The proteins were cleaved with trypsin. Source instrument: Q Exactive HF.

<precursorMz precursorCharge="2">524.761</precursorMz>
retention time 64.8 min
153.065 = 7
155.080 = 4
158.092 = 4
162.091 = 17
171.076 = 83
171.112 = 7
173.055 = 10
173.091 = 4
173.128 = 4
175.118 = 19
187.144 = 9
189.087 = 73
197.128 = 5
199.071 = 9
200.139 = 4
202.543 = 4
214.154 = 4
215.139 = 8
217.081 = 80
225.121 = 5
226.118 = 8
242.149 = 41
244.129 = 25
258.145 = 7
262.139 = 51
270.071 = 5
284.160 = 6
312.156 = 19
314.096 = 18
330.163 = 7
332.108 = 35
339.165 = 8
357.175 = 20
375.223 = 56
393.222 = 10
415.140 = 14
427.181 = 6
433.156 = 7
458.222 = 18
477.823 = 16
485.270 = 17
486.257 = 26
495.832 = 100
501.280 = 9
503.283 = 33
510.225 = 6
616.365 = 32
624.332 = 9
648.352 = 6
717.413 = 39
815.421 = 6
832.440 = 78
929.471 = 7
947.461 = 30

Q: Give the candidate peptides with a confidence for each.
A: TDDTLQLDK
Confidence: 99%

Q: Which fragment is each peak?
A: b2 at 217.081; y7 at 832.440; a2 at 189.087; y3 at 375.223; y2 at 262.139; internal LQ at 242.149; y6 at 717.413; b3 at 332.108; y4 at 503.283; y5 at 616.365; y8 at 947.461; y4-NH3 at 486.257; y2-H2O at 244.129; internal QLD at 357.175; internal DTL-H2O at 312.156; b3-H2O at 314.096; internal DTLQ at 458.222; y4-H2O at 485.270; b4-H2O at 415.140; b2-H2O at 199.071; internal TL-CO at 187.144; internal TL at 215.139; b4 at 433.156; internal DTL at 330.163; internal TL-H2O at 197.128; internal LQ-CO at 214.154

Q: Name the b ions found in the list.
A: b2, b3 and b4.